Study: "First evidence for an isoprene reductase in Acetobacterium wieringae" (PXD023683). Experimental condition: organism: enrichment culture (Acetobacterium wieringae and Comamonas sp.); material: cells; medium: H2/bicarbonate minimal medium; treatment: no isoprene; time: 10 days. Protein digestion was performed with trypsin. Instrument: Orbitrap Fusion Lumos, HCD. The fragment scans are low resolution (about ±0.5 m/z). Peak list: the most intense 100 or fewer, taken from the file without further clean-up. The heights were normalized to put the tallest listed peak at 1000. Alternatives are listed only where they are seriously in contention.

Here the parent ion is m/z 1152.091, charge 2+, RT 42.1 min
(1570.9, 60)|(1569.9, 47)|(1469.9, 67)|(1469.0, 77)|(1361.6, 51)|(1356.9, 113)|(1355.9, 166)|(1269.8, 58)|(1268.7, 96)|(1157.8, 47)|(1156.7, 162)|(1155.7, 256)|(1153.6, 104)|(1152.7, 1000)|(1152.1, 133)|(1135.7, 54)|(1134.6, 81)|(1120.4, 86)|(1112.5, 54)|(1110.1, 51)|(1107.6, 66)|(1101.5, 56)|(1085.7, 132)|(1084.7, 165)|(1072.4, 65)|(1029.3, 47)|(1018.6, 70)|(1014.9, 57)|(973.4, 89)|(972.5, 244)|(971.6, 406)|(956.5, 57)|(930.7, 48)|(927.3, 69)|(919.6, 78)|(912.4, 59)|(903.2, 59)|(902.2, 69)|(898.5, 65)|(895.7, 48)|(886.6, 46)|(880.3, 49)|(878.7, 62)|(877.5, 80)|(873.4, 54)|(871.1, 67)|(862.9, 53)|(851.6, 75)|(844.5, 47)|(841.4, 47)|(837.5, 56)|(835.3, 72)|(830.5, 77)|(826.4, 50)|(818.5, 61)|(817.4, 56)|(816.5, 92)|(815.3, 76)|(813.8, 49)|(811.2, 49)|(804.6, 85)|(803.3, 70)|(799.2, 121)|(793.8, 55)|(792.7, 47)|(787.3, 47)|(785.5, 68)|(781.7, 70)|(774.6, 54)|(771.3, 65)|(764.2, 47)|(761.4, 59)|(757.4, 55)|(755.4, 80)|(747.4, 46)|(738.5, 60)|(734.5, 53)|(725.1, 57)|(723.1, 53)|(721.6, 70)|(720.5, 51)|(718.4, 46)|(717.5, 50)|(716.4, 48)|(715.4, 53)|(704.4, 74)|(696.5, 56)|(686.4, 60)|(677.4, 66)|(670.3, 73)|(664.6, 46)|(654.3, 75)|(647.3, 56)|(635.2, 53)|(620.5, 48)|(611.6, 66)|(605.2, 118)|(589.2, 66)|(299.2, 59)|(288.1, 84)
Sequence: EVDGGM(+15.99)ETLSLALPAVVTTDLR
Confidence: very high
Next best: n/a
PTMs: oxidation on M6
Bonds covered: 10 of 21
Measured neutral mass: 2302.167 Da
Order not fixed by the main ion series: E1-M6, P14-V16, V17-D20, L21-R22
Identified fragments: 288.1 y2, 704.4 y6, 971.6 y9, 1084.7 y10, 1155.7 y11, 1268.7 y12, 1355.9 y13, 1469.0 y14, 1569.9 y15, 605.2 b6, 835.3 b8, 686.4 y6-H2O, 972.5 y9 iso1, 1085.7 y10 iso1, 1156.7 y11 iso1, 1269.8 y12 iso1, 1356.9 y13 iso1, 1469.9 y14 iso1